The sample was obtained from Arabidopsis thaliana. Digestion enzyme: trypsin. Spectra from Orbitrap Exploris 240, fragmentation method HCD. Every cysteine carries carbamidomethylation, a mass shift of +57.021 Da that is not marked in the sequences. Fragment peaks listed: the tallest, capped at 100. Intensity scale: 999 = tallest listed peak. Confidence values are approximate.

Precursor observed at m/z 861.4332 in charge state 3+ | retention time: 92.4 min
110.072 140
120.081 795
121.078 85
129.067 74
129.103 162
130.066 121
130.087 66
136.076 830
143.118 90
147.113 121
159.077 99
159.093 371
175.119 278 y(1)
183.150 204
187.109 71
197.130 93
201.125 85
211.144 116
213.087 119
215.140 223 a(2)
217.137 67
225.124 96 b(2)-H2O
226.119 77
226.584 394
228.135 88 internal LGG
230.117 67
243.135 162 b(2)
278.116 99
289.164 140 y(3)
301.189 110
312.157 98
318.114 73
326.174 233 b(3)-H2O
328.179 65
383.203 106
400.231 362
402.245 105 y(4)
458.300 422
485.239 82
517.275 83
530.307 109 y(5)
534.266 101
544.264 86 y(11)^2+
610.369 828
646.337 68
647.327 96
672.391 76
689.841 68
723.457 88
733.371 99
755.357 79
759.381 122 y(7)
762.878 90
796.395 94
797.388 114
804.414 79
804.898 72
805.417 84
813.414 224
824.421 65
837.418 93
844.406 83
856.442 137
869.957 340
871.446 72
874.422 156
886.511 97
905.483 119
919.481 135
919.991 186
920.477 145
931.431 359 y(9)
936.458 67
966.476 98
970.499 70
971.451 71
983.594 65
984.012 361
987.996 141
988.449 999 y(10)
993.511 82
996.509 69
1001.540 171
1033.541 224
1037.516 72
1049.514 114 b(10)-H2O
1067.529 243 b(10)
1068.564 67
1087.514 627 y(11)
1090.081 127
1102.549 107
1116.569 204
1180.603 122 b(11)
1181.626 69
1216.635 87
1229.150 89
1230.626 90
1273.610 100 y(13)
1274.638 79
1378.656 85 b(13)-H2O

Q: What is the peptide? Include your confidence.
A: EITPDPLTEALESVVGGDNDQLGGR (0.99)
Probably co-isolated: WVDKIYELMDAVDDYIPIPQR, 3+, precursor 860.44. Ions: y(3) 400.23, y(5) 610.37, y(6) 723.46, y(8) 1001.54, y(9) 1116.57